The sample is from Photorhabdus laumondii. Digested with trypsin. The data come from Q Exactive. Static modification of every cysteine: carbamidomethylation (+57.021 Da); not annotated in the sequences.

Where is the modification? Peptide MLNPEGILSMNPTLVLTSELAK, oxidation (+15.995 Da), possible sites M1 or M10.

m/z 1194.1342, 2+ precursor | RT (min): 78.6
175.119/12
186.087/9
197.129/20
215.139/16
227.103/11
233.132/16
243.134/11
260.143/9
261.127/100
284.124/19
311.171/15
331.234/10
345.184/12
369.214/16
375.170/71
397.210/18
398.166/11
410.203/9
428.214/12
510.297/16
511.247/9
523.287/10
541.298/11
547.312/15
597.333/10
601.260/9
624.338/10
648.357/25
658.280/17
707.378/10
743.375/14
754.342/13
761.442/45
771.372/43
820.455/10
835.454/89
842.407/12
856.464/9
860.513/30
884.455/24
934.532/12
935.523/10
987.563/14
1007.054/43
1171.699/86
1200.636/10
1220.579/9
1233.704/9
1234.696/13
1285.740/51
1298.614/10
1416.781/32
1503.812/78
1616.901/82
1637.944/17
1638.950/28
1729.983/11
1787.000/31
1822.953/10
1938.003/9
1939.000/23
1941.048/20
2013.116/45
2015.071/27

Checked against b2 at 261.127, y14 at 1503.812 and y15 at 1616.901: M1 fits, no fit for M10. M1 carries the modification: M[+15.9949]LNPEGILSMNPTLVLTSELAK.

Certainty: confident
Annotation: 261.127 [b2]; 1171.699 [y11]; 1616.901 [y15]; 1503.812 [y14]; 375.170 [b3]; 1285.740 [y12]; 761.442 [y7]; 1007.054 [y19(2+)]; 771.372 [b7]; 1416.781 [y13]; 1787.000 [y17]; 860.513 [y8]; 648.357 [y6]; 884.455 [b8]; 197.129 [b2-64]; 284.124 [internal PEG]; 397.210 [internal PEGI]; 510.297 [internal PEGIL]; 215.139 [internal TL]; 233.132 [a2]; 311.171 [b3-64]; 547.312 [y5]; 743.375 [a7]; 754.342 [b7-17]; 1729.983 [y16]; 243.134 [internal EL]; 227.103 [internal PE]; 398.166 [internal NPEG]; 331.234 [y3]; 707.378 [b7-64]; 1822.953 [b17-18]; 820.455 [b8-64]; 597.333 [internal PEGILS]; 856.464 [a8]